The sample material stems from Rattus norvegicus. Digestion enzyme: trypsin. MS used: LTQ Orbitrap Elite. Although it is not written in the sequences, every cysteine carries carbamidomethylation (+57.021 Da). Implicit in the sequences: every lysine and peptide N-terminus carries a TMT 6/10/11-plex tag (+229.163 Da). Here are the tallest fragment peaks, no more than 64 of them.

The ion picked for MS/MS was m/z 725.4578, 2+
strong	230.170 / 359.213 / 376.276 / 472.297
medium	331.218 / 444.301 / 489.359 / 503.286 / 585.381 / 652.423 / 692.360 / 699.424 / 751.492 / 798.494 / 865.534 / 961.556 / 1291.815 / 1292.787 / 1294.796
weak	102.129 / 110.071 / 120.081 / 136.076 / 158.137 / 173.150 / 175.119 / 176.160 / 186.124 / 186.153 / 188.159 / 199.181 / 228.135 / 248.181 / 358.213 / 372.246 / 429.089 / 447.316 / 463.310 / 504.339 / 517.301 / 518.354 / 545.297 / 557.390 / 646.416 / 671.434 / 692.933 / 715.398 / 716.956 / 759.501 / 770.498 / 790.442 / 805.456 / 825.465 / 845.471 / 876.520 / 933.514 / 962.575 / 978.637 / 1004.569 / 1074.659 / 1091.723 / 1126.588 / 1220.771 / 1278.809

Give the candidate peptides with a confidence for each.
1) ELINVYLK: 0.99

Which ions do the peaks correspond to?
136.076 is Y immonium, 228.135 is internal IN, 230.170 is intact tag, 331.218 is a1, 359.213 is b1, 376.276 is y1, 444.301 is a2, 472.297 is b2, 489.359 is y2, 557.390 is a3, 585.381 is b3, 652.423 is y3, 699.424 is b4, 751.492 is y4, 770.498 is a5, 798.494 is b5, 865.534 is y5, 961.556 is b6

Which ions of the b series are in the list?
b1, b2, b3, b4, b5 and b6.

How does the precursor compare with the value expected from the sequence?
That is an error of +0.1 ppm, since the calculated m/z is 725.4577.